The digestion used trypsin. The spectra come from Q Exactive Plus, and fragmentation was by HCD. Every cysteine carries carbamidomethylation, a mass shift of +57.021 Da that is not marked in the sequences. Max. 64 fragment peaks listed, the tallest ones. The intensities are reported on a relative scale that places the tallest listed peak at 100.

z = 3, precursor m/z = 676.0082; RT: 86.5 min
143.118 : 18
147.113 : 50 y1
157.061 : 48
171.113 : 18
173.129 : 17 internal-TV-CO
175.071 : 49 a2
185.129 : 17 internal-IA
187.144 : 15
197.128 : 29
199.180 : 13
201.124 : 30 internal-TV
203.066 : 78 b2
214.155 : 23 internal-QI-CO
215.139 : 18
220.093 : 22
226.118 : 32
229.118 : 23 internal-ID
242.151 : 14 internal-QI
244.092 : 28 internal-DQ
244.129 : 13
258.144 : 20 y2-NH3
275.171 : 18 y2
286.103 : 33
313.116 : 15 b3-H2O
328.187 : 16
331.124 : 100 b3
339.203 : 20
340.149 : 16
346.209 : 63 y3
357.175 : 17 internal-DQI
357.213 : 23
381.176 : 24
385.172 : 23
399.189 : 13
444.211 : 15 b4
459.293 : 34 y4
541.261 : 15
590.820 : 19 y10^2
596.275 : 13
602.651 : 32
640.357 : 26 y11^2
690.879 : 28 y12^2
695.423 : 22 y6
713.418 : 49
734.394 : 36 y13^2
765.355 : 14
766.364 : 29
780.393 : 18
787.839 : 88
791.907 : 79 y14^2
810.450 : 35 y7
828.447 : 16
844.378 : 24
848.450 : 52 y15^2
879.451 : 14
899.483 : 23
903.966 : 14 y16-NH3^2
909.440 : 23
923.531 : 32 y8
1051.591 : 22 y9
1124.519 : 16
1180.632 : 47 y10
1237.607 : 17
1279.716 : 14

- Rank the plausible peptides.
  SDQIDSTVEQLDHVIAQK - 0.99

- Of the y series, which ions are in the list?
  y1, y2, y3, y4, y6, y7, y8, y9, y10, y11, y12, y13, y14 and y15.